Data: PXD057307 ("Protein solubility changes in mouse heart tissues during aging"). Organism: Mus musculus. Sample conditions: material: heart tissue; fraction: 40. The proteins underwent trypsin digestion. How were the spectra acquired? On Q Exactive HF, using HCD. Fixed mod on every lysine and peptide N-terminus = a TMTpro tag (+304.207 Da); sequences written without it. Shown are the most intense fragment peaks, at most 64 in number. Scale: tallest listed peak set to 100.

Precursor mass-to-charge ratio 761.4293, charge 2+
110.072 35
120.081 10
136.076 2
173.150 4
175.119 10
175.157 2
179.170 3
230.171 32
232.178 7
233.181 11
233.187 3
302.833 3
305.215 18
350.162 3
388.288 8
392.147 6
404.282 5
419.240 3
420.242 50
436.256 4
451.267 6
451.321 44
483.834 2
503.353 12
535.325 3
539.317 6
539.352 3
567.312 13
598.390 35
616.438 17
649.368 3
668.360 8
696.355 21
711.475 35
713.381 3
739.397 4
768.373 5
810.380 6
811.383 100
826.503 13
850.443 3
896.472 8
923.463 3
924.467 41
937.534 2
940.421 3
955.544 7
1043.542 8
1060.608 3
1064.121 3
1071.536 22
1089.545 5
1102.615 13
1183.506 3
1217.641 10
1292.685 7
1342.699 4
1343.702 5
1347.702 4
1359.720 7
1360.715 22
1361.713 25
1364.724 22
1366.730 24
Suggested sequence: DFEDLFK (confidence 0.99)
Formula: C59[13C]14H110N10[15N]4O20
Monoisotopic mass: 1520.8372 Da
Precursor mass error: +4.5 ppm
Explained intensity: 57%
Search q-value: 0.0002
Taxon: Mus musculus
Measured neutral mass: 1520.844 Da
Order taken from the database: none
Ions assigned: {"811.383": "b4", "420.242": "b1", "451.321": "y1", "924.467": "b5", "711.475": "y3", "598.390": "y2", "1071.536": "b6", "696.355": "b3", "305.215": "intact tag", "567.312": "b2", "826.503": "y4", "1102.615": "y6", "120.081": "imm(F)", "896.472": "a5", "668.360": "a3", "1043.542": "a6", "955.544": "y5", "539.317": "a2", "392.147": "int. FED", "937.534": "y5-H2O"}